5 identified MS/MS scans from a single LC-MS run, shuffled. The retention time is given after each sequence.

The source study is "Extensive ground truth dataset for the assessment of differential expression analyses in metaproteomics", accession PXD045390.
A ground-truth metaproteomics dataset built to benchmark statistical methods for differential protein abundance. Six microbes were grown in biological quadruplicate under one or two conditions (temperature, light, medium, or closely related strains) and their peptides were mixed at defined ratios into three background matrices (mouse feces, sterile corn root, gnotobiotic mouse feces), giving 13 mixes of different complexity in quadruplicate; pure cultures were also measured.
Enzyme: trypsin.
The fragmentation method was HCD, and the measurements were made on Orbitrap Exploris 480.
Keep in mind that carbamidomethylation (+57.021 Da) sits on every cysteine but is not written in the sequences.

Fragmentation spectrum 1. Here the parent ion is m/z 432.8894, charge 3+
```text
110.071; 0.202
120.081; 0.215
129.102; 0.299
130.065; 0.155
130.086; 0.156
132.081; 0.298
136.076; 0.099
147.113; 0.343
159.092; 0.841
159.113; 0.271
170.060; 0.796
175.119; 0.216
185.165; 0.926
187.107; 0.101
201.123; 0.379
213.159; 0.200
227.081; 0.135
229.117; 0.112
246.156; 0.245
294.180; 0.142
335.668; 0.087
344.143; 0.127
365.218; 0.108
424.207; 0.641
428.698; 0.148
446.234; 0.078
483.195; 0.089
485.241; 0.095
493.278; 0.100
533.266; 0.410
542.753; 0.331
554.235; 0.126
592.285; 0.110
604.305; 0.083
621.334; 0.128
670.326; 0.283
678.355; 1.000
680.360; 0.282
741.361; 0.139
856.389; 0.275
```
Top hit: LVDIDAHSAEAR
Conf.: secure, 99%
Peaks accounted for: a2 at 185.17, y5 at 533.27, y10^2 at 542.75, y6 at 670.33, y8 at 856.39, y2 at 246.16, y1 at 175.12, immonium H at 110.07, b2 at 213.16, y8^2 at 428.70, y7 at 741.36, int. DID at 344.14, y11^2 at 592.29, y9^2 at 485.24, y6^2 at 335.67, y4 at 446.23
Likely also present: WGQQAFK (2+, m/z 432.72): y1 at 147.11, y2 at 294.18, y3 at 365.22, y4 at 493.28, y5 at 621.33, y6 at 678.36
tR = 49.6 min

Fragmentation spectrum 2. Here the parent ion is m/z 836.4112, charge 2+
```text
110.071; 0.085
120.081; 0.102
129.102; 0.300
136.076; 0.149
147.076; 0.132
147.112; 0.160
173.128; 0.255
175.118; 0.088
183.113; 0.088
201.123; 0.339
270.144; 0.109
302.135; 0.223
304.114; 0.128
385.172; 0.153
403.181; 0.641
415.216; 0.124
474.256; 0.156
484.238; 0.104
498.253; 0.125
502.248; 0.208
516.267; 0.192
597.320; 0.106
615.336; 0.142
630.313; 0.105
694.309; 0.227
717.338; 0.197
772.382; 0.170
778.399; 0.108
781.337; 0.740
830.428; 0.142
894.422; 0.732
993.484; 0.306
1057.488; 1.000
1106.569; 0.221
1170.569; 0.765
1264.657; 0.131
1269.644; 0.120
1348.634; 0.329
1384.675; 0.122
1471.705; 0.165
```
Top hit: VTSDVLYLSAM[+15.9949]EEAK
Conf.: secure, 99%
Peaks accounted for: y9 at 1057.49, y10 at 1170.57, y7 at 781.34, y8 at 894.42, b4 at 403.18, b2 at 201.12, y9-64 at 993.48, y1-18 at 129.10, a2 at 173.13, y6 at 694.31, int. SDV at 302.14, y10-64 at 1106.57, b5 at 502.25, y7-64 at 717.34, y13 at 1471.71, y1 at 147.11, a5 at 474.26, b4-18 at 385.17, immonium Y at 136.08, b6 at 615.34, y8-64 at 830.43, int. TSD at 304.11, int. SDVL at 415.22, y12 at 1384.68, y11 at 1269.64, b3-18 at 270.14, b7 at 778.40, b6-18 at 597.32, y6-64 at 630.31, b5-18 at 484.24, b2-18 at 183.11
tR = 87.1 min

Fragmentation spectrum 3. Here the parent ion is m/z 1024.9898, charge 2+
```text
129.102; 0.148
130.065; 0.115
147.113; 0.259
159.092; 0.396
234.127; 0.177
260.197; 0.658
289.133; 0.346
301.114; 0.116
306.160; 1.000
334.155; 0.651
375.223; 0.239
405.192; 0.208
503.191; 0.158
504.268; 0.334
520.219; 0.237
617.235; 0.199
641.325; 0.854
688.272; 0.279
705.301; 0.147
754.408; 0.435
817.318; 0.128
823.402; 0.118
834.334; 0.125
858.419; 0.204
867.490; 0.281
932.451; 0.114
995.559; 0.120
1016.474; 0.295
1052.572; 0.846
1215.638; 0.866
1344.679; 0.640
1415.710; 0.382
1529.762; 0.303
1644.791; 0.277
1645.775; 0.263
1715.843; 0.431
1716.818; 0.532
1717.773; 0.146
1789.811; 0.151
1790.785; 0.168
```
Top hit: WFADNAEYGQLLHEDLK
Conf.: secure, 99%
Peaks accounted for: a2 at 306.16, y10 at 1215.64, y5 at 641.33, y9 at 1052.57, y2 at 260.20, b2 at 334.16, y11 at 1344.68, y6 at 754.41, y15 at 1715.84, immonium W at 159.09, y12 at 1415.71, y4 at 504.27, y13 at 1529.76, parent-17^2 at 1016.47, y7 at 867.49, b6-17 at 688.27, y14 at 1644.79, y1 at 147.11, y3 at 375.22, b4 at 520.22, b3 at 405.19, y15^2 at 858.42, b5-17 at 617.24, y1-18 at 129.10, b6 at 705.30, b7-17 at 817.32, b7 at 834.33, y8 at 995.56, int. ADN at 301.11
tR = 101.9 min

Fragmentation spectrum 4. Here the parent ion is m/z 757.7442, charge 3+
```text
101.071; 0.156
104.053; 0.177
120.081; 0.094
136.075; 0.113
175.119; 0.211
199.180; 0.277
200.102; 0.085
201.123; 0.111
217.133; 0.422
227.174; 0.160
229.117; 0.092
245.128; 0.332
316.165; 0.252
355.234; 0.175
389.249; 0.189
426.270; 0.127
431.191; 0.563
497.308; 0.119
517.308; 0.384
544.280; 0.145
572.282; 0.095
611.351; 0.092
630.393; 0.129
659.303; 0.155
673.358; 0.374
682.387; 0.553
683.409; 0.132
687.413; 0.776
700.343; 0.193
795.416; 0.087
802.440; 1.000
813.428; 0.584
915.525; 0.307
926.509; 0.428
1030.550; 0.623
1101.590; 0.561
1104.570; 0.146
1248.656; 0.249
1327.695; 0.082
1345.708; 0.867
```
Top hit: LIQAAGGAMLPFADLDGIQTLR
Conf.: secure, 99%
Peaks accounted for: y7 at 802.44, y12 at 1345.71, y6 at 687.41, y9 at 1030.55, b9 at 813.43, int. PFAD at 431.19, y10 at 1101.59, b8 at 682.39, b10 at 926.51, int. PF-28 at 217.13, y4 at 517.31, y12^2 at 673.36, int. PF at 245.13, y8 at 915.53, a2 at 199.18, int. PFA at 316.17, y11 at 1248.66, y1 at 175.12, y3 at 389.25, immonium M at 104.05, b3 at 355.23, b2 at 227.17, immonium Q at 101.07, int. PFADLD at 659.30, y5 at 630.39, b4 at 426.27, b5 at 497.31, int. DL-28 at 201.12, immonium F at 120.08, b7 at 611.35, int. DL at 229.12, y14^2 at 795.42, int. QA at 200.10, y12-18 at 1327.70
tR = 123.7 min

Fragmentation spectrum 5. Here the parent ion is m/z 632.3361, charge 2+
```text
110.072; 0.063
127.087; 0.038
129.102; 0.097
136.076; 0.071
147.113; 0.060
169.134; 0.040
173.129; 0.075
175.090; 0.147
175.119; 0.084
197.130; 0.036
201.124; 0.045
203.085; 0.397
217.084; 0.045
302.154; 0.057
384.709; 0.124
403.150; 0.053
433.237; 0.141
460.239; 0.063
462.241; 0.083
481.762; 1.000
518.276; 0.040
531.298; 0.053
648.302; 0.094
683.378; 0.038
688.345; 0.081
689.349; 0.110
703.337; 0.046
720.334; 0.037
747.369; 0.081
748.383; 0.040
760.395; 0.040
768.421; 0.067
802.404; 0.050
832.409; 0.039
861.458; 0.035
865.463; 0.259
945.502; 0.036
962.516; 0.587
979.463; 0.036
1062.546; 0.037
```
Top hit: AMVPPHINAGTR
Conf.: secure, 99%
Peaks accounted for: y9^2 at 481.76, y9 at 962.52, b2 at 203.09, y8 at 865.46, a2 at 175.09, y8^2 at 433.24, y7^2 at 384.71, y1 at 175.12, y7 at 768.42, immonium H at 110.07, b3 at 302.15, y10^2 at 531.30, int. VP-28 at 169.13, y5 at 518.28, int. VP at 197.13, y9-17 at 945.50
tR = 50.9 min